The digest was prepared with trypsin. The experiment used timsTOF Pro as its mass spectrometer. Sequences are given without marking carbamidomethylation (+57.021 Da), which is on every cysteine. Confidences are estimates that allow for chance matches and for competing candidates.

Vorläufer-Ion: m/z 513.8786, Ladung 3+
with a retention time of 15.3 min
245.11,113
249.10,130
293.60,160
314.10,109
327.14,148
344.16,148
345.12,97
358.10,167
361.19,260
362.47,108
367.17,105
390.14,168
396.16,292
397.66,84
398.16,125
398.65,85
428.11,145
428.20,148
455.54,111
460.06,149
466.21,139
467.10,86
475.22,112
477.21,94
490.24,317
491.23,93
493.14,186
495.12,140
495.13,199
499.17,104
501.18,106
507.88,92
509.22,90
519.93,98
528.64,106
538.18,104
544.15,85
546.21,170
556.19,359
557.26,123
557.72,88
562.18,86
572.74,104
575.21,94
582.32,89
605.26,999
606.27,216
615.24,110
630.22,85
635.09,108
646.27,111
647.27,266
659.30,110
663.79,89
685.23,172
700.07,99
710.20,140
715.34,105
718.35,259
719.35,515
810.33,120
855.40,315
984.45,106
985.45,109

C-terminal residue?
Arginine, symbol R.

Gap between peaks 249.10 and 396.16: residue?
The separation is 147.06, consistent with phenylalanine (F) at residue mass 147.07.

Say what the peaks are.
361.19 y2
490.24 y3
605.26 y4
718.35 y5
855.40 y6
428.20 y6++
984.45 y7
572.74 y8++
646.27 y9++
249.10 b2
396.16 b3
556.19 b4
685.23 b5
344.16 y2-NH3
538.18 b4-H2O
507.88 p-H2O+++
985.45 y7 13C

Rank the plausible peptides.
- (-17.03)-QHFCEHIDEWR [0.99]

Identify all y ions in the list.
y2, y3, y4, y5, y6, y7, y8 and y9.

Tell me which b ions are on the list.
b2, b3, b4 and b5.